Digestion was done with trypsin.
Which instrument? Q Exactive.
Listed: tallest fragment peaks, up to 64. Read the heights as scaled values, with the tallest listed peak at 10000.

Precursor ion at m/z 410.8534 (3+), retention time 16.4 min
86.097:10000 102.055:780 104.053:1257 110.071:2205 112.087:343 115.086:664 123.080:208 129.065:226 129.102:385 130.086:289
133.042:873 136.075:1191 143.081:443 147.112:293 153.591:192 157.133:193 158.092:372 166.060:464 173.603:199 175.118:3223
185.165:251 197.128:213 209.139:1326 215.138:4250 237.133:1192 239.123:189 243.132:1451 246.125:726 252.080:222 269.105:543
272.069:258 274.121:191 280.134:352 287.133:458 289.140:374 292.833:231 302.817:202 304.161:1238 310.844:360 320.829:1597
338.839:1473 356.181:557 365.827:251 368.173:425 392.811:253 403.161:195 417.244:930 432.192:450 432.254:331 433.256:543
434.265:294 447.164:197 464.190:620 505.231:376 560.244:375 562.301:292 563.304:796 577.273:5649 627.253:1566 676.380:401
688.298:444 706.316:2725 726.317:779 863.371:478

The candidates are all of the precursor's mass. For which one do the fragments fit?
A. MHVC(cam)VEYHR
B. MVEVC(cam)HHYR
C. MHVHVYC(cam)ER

C: MHVHVYC(cam)ER.

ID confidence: 0.99
Peak assignments:
m/z 175.118: y1
m/z 110.071: immonium H
m/z 627.253: y4
m/z 104.053: immonium M
m/z 304.161: y2
m/z 136.075: immonium Y
m/z 133.042: immonium C(cam)
m/z 102.055: immonium E
m/z 726.317: y5
m/z 464.190: y3
m/z 269.105: b2
m/z 863.371: y6
m/z 287.133: y2-NH3
m/z 432.192: y6++
m/z 368.173: b3
m/z 505.231: b4
m/z 158.092: y1-NH3
m/z 112.087: immonium R-NH3
m/z 447.164: y3-NH3